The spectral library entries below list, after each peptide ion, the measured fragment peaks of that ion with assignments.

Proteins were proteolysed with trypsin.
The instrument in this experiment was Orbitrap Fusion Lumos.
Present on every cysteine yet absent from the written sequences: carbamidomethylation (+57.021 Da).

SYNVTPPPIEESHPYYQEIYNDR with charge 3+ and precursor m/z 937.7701
| 126.055 | 57 |
| 136.076 | 73 | "immonium Y"
| 171.113 | 79 | "internal-TP-CO"
| 175.119 | 112 | "y1"
| 186.123 | 119 | "internal-NV-CO"
| 195.113 | 52 | "internal-PP"
| 199.107 | 40 | "internal-TP"
| 214.118 | 77 | "internal-NV"
| 223.107 | 359 | "a2"
| 251.102 | 206 | "b2"
| 278.113 | 67 | "internal-YN"
| 297.155 | 40 | "internal-NVT-H2O"
| 315.165 | 65 | "internal-NVT"
| 365.144 | 265 | "b3"
| 436.218 | 61 | "a4"
| 437.238 | 76 | "internal-PPIE"
| 464.212 | 54 | "b4"
| 534.293 | 44 | "internal-PPPIE"
| 565.261 | 56 | "b5"
| 566.277 | 57 |
| 567.253 | 74 | "y4"
| 653.314 | 48 | "internal-PPIEES"
| 665.324 | 44 |
| 680.333 | 59 | "y5"
| 693.319 | 51 | "internal-PIEESH"
| 762.378 | 56 |
| 772.363 | 51 |
| 790.373 | 130 |
| 887.422 | 104 |
| 1100.502 | 100 | "y8"
| 1124.026 | 221 | "y18^2"
| 1263.561 | 61 | "y9"
| 1360.613 | 765 | "y10"
| 1497.677 | 95 | "y11"
| 1584.707 | 93 | "y12"
| 1713.744 | 48 | "y13"
| 2052.927 | 323 | "y16"
| 2131.961 | 118 | "b18"
| 2149.978 | 1000 | "y17"
| 2348.084 | 74 | "y19"
Estimated probability: 99%